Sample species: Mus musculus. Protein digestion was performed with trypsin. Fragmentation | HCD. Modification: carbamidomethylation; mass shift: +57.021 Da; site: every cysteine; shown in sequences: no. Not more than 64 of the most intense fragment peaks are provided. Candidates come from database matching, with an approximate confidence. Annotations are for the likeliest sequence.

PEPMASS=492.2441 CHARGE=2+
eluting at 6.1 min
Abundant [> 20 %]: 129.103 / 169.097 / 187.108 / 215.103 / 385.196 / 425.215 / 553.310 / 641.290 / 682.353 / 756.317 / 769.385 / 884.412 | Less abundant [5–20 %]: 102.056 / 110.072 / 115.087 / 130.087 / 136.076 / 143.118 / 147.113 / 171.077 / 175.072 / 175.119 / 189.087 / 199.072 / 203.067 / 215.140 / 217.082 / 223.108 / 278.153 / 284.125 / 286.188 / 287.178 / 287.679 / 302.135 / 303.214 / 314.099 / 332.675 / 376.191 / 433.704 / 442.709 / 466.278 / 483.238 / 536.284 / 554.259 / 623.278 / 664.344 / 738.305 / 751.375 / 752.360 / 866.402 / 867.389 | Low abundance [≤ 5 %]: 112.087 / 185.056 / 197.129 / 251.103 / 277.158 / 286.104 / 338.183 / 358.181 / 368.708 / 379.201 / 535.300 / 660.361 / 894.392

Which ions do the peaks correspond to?
147.11 y1+; 303.21 y2+; 466.28 y3+; 553.31 y4+; 277.16 y4++; 682.35 y5+; 769.39 y6+; 385.20 y6++; 884.41 y7+; 442.71 y7++; 215.10 b2+; 302.14 b3+; 129.10 y1-H2O+; 130.09 y1-NH3+; 286.19 y2-NH3+; 535.30 y4-H2O+; 536.28 y4-NH3+; 664.34 y5-H2O+; 332.68 y5-H2O++; 751.38 y6-H2O+; 752.36 y6-NH3+; 376.19 y6-H2O++; 866.40 y7-H2O+; 867.39 y7-NH3+; 433.70 y7-H2O++; 284.13 b3-H2O+; 187.11 a2+; 483.24 p-H2O++; 175.07 int(DS-CO); 185.06 int(DS-H2O); 189.09 int(SE-CO); 199.07 int(SE-H2O); 203.07 int(DS); 217.08 int(SE); 223.11 int(SY-CO); 251.10 int(SY); 102.06 imm(E); 112.09 imm(R-NH3); 136.08 imm(Y)

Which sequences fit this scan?
VDSESYRK - 0.99

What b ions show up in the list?
b2 and b3.

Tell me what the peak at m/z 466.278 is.
What appears at m/z 466.278 is y3+, namely the last 3 residues (YRK), charge 1+.

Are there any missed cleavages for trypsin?
Total missed: 1 (after R7).